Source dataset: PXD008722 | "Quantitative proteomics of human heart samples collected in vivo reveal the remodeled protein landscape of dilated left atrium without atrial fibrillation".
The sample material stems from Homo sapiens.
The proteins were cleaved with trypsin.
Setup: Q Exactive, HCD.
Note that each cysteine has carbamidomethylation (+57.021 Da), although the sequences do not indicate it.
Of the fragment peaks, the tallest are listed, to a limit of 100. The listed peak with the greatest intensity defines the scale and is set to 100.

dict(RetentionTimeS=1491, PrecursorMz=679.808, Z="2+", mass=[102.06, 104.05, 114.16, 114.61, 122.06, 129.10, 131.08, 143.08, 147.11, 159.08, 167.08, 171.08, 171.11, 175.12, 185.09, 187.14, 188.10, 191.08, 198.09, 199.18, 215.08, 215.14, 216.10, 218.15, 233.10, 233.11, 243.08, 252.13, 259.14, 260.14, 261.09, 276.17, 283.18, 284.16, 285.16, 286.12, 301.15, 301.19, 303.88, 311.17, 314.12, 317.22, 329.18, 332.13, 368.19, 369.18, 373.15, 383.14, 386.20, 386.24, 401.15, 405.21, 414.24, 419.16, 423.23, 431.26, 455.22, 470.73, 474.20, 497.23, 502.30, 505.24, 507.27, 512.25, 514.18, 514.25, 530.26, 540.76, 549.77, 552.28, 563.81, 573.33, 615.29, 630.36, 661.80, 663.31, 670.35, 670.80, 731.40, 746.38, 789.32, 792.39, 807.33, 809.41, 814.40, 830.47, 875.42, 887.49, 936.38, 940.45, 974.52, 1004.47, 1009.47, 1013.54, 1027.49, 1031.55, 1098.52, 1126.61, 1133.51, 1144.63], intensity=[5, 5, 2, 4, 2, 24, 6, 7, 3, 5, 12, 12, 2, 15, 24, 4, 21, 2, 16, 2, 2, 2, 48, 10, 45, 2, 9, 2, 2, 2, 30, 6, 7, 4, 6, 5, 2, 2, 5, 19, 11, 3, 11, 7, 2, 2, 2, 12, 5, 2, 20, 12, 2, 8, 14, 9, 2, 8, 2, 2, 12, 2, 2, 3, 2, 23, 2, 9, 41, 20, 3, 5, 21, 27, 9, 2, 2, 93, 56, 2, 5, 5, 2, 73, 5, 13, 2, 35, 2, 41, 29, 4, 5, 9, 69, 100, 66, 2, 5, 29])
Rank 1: EMASMKEEFTR
Assignment confidence: 99%
Bonds covered: 9 of 10
Measured neutral mass: 1357.601 Da
Residues the ladder does not order: K6-E7
Fragment annotation:
175.12  y1
276.17  y2
423.23  y3
552.28  y4
809.41  y6
405.21  y6^2+
940.45  y7
470.73  y7^2+
1027.49  y8
514.25  y8^2+
1098.52  y9
549.77  y9^2+
615.29  y10^2+
261.09  b2
332.13  b3
419.16  b4
807.33  b7
936.38  b8
259.14  y2-NH3
663.31  y5-H2O
792.39  y6-NH3
1009.47  y8-H2O
505.24  y8-H2O^2+
540.76  y9-H2O^2+
243.08  b2-H2O
314.12  b3-H2O
401.15  b4-H2O
789.32  b7-H2O
102.06  a1
233.10  a2
670.80  parent-H2O^2+
131.08  internal AS-CO
159.08  internal AS
260.14  internal MK
104.05  imm(M)
Probably co-isolated: LLEEENQESLR [z=2] - y6 746.38, y7 875.42, y8 1004.47, y9 1133.51